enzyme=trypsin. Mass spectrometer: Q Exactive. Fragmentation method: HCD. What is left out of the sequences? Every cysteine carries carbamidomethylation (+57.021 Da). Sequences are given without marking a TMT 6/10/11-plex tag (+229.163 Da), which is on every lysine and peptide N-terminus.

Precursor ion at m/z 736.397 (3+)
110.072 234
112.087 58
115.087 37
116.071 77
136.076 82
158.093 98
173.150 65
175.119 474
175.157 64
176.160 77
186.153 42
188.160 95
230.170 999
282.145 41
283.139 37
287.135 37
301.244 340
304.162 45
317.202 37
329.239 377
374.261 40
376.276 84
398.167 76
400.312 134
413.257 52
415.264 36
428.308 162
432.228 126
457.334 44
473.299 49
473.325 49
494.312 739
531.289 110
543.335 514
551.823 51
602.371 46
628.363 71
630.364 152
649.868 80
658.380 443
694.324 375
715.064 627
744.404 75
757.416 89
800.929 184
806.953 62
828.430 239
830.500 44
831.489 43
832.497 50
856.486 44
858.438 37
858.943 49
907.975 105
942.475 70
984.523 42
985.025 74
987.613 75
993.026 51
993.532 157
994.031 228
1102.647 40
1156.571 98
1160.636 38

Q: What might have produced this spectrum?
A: {"VVDSM(+15.99)DNVDKVVQER": 0.99}

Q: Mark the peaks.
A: 112.087 (imm. R-NH3), 158.093 (y1-NH3), 175.119 (y1), 230.170 (tag ion), 287.135 (y2-NH3), 301.244 (a1), 304.162 (y2), 329.239 (b1), 400.312 (a2), 428.308 (b2), 457.334 (internal KV), 494.312 (y6²⁺), 531.289 (y4), 543.335 (b3), 551.823 (y7²⁺), 602.371 (a4), 630.364 (b4), 649.868 (y9-NH3²⁺), 658.380 (y9²⁺), 715.064 (p-CH4SO³⁺), 828.430 (b6-CH4SO), 942.475 (b7-CH4SO), 987.613 (y6), 1102.647 (y7), 1156.571 (b9-CH4SO)

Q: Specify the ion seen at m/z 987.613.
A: Peak at m/z 987.613, assigned y6: the last 6 residues (KVVQER), charge 1+.